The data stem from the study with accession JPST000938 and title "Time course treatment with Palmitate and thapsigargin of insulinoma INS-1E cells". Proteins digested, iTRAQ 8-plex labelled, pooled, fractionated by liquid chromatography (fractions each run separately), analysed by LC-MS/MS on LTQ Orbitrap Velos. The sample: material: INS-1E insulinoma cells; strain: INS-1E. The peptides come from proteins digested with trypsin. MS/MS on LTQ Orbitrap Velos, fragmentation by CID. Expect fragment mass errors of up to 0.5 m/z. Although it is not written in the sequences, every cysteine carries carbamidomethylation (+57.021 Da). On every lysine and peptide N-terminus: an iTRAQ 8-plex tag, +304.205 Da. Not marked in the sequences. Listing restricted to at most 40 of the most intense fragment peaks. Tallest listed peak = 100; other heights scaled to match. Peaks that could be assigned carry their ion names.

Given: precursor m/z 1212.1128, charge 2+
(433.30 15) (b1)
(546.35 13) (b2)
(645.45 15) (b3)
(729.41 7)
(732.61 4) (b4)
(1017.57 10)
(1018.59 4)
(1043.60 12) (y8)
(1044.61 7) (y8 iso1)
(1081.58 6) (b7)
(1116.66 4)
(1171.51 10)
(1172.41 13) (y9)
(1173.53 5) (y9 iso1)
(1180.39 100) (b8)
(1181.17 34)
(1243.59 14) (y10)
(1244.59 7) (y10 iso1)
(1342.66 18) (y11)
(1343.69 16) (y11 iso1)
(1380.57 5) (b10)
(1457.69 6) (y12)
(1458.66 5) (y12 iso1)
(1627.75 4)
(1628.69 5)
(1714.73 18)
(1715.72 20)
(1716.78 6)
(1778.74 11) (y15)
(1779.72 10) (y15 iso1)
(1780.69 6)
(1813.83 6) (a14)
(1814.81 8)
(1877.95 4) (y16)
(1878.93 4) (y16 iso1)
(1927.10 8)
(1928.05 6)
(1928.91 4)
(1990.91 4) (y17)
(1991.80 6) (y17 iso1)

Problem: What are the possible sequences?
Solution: QLVSSM(+15.99)DVAETNVFFYPR
Confidence: confident, 99%